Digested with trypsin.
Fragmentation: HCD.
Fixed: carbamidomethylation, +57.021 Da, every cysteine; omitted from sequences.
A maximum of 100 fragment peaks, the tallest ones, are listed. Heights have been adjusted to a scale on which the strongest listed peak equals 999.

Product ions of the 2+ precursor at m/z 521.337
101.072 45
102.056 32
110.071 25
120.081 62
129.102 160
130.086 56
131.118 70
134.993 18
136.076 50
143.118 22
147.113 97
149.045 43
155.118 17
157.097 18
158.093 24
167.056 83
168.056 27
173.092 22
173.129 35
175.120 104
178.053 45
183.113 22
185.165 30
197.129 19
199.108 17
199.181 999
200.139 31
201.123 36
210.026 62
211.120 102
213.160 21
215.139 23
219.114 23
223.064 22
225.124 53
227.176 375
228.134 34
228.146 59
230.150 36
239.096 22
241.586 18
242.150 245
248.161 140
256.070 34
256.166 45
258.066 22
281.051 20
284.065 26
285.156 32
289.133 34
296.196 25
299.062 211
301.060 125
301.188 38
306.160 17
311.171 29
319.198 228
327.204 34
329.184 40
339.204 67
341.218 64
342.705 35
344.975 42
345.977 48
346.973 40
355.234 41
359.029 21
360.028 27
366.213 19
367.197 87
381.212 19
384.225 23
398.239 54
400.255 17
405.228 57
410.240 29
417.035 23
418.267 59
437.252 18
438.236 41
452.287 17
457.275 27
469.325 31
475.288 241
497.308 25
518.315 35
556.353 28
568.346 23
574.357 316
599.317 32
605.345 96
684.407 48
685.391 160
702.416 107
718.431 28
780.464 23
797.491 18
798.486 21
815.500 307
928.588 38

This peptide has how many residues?
Number of residues: 10.

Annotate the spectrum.
147.113 [y1 +K], 248.161 [y2 +T], 319.198 [y3 +A], 418.267 [y4 +V], 475.288 [y5 +G], 574.357 [y6 +V], 702.416 [y7 +Q], 815.500 [y8 +L], 928.588 [y9 +I], 227.176 [b2 +II], 129.102 [y1-H2O], 130.086 [y1-NH3], 230.150 [y2-H2O], 301.188 [y3-H2O], 400.255 [y4-H2O], 457.275 [y5-H2O], 684.407 [y7-H2O], 685.391 [y7-NH3], 342.705 [y7-H2O++], 797.491 [y8-H2O], 199.181 [a2], 157.097 [internal-VG], 173.092 [internal-AT], 200.139 [internal-QV-CO], 228.134 [internal-QV], 242.150 [internal-LQ], 256.166 [internal-VGV], 285.156 [internal-QVG], 327.204 [internal-VGVA], 329.184 [internal-GVAT], 341.218 [internal-LQV], 355.234 [internal-ILQ], 384.225 [internal-QVGV], 398.239 [internal-LQVG], 101.072 [imm(Q)]

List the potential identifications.
IILQVGVATK
Assignment confidence: confident, 99%